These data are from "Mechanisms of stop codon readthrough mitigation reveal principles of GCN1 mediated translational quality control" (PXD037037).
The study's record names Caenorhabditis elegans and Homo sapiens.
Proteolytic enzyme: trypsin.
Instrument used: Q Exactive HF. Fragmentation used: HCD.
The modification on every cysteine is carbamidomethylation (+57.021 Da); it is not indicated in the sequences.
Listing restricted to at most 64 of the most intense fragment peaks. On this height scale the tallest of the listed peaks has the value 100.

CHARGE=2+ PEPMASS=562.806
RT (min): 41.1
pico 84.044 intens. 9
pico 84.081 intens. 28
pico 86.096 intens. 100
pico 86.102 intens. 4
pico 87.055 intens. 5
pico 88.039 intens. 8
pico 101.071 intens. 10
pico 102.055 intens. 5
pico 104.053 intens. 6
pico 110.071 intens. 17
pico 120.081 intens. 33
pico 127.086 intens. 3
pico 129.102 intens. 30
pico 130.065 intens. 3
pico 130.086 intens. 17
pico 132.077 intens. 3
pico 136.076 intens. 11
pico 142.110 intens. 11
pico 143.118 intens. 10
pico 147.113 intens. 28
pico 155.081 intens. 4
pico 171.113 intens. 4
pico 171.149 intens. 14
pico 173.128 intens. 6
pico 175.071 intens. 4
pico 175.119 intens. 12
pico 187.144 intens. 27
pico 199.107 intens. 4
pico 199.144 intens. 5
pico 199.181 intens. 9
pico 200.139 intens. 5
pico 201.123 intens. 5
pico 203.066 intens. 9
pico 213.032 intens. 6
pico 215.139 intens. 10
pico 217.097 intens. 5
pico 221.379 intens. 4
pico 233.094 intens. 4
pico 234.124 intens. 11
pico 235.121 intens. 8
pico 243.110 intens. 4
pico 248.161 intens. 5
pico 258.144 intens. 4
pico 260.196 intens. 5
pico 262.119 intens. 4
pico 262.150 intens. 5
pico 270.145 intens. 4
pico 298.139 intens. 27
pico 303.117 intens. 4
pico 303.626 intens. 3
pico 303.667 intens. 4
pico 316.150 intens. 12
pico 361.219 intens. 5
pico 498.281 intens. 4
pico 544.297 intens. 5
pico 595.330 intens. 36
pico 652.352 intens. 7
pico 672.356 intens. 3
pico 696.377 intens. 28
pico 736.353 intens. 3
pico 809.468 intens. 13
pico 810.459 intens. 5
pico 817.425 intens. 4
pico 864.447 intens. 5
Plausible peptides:
* DSLITPHVSR [99%]
PTMs: none
Matched intensity: 49%
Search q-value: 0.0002
Neutral mass: 1123.597 Da
Assigned peaks: immonium L/I = 86.096 | y5 = 595.330 | y6 = 696.377 | b3-18 = 298.139 | int(IT-28) = 187.144 | immonium H = 110.071 | y7 = 809.468 | y1 = 175.119 | b3 = 316.150 | int(IT) = 215.139 | b2 = 203.066 | a1 = 88.039 | int(PH) = 235.121 | int(SL-28) = 173.128 | y2 = 262.150 | int(SL) = 201.123 | y3 = 361.219 | a2 = 175.071 | y4 = 498.281 | int(TP) = 199.107 | int(TP-28) = 171.113